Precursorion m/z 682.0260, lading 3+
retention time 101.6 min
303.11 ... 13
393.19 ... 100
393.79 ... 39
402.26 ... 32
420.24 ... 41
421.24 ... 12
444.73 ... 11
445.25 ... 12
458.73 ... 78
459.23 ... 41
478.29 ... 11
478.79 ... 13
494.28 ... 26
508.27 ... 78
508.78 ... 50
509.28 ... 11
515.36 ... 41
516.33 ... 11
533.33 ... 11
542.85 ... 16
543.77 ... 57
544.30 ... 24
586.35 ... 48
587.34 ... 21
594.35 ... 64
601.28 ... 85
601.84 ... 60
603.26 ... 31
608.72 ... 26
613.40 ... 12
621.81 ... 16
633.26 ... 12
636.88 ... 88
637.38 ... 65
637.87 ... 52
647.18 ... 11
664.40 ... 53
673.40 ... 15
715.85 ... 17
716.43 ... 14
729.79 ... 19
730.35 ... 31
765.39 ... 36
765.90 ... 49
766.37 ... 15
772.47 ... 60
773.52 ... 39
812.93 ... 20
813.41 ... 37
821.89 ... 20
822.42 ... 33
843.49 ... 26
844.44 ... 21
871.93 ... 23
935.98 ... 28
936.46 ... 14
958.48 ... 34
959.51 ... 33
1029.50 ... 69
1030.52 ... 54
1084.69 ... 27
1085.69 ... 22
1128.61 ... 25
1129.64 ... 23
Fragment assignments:
y2+	303.11
y3+	402.26
y4+	515.36
y5+	586.35
y6+	772.47
y7+	843.49
y8+	958.48
y9+	1029.50
y10+	1128.61
y14++	813.41
b1+	420.24
b2+	533.33
b4++	393.19
b5++	458.73
b6++	508.27
b7++	543.77
b8++	601.28
b9++	636.88
b10++	730.35
b11++	765.39
b12++	821.89
b13++	871.93
b14++	935.98
b1+ M+1	421.24
y4+ M+1	516.33
y5+ M+1	587.34
y6+ M+1	773.52
y9+ M+1	1030.52
Best match: (tmtpro)-DLHDMVADAWALVQR - confident, 99%
Mods: a TMTpro tag on the N-terminus; Calculated mass: 2043.0532 Da; Precursor mass error: +1.4 ppm; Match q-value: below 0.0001; Organism: Streptomyces formicae; Order not fixed by the main ion series: H3-D4

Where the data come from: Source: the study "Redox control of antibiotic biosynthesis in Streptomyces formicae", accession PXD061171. The sample derives from Streptomyces formicae. Sample conditions: material: whole-cell biomass; medium: SFM agar; time: 5 days growth. Enzyme used for proteolysis: trypsin. MS2 spectra: CID, acquired on Orbitrap Eclipse. The fragment scans are low resolution (about ±0.5 m/z).